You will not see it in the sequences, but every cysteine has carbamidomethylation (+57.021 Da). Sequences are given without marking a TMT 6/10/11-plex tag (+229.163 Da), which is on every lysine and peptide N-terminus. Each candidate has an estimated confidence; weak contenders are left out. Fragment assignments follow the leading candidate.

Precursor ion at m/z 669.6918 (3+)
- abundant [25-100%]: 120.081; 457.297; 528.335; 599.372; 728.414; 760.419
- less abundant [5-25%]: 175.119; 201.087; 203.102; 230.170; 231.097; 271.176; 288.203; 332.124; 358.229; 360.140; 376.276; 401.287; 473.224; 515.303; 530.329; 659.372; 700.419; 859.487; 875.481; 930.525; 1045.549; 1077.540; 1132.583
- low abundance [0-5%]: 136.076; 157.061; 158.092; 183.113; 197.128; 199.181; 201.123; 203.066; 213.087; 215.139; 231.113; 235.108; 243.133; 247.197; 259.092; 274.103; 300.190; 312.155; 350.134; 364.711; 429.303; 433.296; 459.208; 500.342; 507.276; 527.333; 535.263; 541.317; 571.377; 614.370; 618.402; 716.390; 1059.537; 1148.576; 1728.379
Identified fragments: imm F 120.08; y(1)-NH3 158.09; y(1) 175.12; int VT-H2O 183.11; int AE 201.09; int VT 201.12; int SD 203.07; int TE-CO 203.10; int TE-H2O 213.09; int EI-CO 215.14; whole tag 230.17; int TE 231.10; int FS 235.11; int EI 243.13; int EE 259.09; y(2)-NH3 271.18; int SDA 274.10; y(2) 288.20; int FSD-H2O 332.12; int FSD 350.13; b(1) 358.23; int TEE 360.14; y(3) 401.29; a(2) 429.30; b(2) 457.30; int VTEE 459.21; int TEEI 473.22; a(3) 500.34; b(3) 528.34; y(4) 530.33; a(4) 571.38; b(4) 599.37; y(5) 659.37; a(5) 700.42; b(5) 728.41; y(6) 760.42; y(7) 859.49; b(6) 875.48; y(8) 930.53; y(9) 1045.55; b(8)-H2O 1059.54; b(8) 1077.54; y(10) 1132.58; b(9) 1148.58
Best match: QVAAEFSDAVTEEILR
Certainty: firm
Chemical formula: C85[13C]4H144N21[15N]O30 | Calculated mass: 2006.0523 Da | Matched intensity: 89% | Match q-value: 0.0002 | Taxon: Rattus norvegicus | Measured neutral mass: 2006.054 Da | Order taken from the database: none

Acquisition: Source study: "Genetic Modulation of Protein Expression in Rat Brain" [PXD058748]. The sample was prepared from Rattus norvegicus. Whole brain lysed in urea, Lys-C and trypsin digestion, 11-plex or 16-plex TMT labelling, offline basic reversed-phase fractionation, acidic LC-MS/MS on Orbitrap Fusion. Experimental condition: material: whole brain. Enzymatic digestion was performed using trypsin. Peptides were fragmented with HCD and the spectra were recorded on Orbitrap Fusion.